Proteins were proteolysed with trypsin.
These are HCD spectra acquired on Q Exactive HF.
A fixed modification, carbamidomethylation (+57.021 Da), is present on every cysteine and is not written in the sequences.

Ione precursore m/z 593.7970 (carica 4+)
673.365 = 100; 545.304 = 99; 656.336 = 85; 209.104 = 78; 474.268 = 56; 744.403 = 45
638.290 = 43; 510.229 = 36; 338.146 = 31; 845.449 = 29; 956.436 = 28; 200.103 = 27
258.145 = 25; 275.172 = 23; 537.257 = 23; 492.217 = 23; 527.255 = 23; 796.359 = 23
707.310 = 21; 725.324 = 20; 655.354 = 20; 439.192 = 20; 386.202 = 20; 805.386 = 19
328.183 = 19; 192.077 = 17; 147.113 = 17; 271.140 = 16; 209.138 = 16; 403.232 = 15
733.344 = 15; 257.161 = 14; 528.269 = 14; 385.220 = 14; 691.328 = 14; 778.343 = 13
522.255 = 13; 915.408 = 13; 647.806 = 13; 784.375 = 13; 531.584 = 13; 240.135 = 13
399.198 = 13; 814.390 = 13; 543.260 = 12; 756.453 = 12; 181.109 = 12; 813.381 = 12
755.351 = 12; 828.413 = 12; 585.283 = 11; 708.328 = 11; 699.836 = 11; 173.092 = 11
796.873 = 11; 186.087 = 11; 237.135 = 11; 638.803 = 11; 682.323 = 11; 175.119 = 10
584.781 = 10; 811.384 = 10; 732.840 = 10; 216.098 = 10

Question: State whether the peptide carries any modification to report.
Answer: Modifications to report: none.

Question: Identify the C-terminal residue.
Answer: Lysine [K].

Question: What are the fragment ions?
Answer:
y1 147.11
y2 275.17
y3 403.23
y4 474.27
b2 209.10
b3 338.15
b4 439.19
b5 510.23
b6 638.29
b7 725.32
b8 796.36
b10^2 527.26
y2-18 257.16
y2-17 258.15
y3-18 385.22
y3-17 386.20
b5-18 492.22
b7-18 707.31
b8-18 778.34
a2 181.11

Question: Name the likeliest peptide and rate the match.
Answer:
1) AHETAQSAKEKTSQTAQTAQQK: 90%

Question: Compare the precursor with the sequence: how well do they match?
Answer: The calculated m/z is 593.8005, so the error is -5.8 ppm.

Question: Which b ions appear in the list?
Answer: b2, b3, b4, b5, b6, b7, b8 and b10.

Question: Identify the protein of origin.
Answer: Late embryogenesis abundant protein 29 (LEA29, Q9LW12), residues 72 to 93 (other genes whose proteins hold it: 1).

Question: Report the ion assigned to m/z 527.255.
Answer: m/z: 527.255 | Ion: b10^2 | Description: the first 10 residues (AHETAQSAKE), charge 2+